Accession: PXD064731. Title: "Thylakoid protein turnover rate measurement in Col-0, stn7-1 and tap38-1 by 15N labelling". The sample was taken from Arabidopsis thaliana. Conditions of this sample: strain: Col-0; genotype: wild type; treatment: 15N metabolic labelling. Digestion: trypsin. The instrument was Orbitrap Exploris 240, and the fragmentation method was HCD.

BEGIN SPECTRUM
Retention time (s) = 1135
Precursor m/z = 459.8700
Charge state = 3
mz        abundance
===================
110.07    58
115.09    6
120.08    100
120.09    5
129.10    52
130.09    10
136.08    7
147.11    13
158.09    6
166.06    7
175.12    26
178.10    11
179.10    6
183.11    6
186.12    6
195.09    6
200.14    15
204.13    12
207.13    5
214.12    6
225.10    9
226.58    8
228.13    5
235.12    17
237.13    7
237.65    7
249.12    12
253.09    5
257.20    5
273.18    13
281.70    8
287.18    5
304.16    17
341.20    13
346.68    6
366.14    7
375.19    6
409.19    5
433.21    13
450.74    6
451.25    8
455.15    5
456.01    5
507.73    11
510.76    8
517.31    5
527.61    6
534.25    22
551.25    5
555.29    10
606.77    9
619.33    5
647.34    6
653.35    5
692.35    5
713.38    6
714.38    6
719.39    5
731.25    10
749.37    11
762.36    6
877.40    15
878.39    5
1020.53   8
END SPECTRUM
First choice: FESHDDITEER, confident
Chemical formula: C57H84N16O24; Theoretical neutral mass: 1376.5844 Da; Precursor error: +2.7 ppm; Bond coverage: 9 of 10; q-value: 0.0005; Measured neutral mass: 1376.588 Da; Order not shown by the fragments: F1-E2
Peak annotations: 110.07 -> imm H | 120.08 -> imm F | 158.09 -> y1-NH3 | 175.12 -> y1 | 225.10 -> internal SH | 249.12 -> a2 | 253.09 -> internal HD | 304.16 -> y2 | 366.14 -> b6++ | 433.21 -> y3 | 455.15 -> internal SHDD | 507.73 -> y8++ | 534.25 -> y4 | 551.25 -> y9++ | 606.77 -> y10-H2O++ | 647.34 -> y5 | 762.36 -> y6 | 877.40 -> y7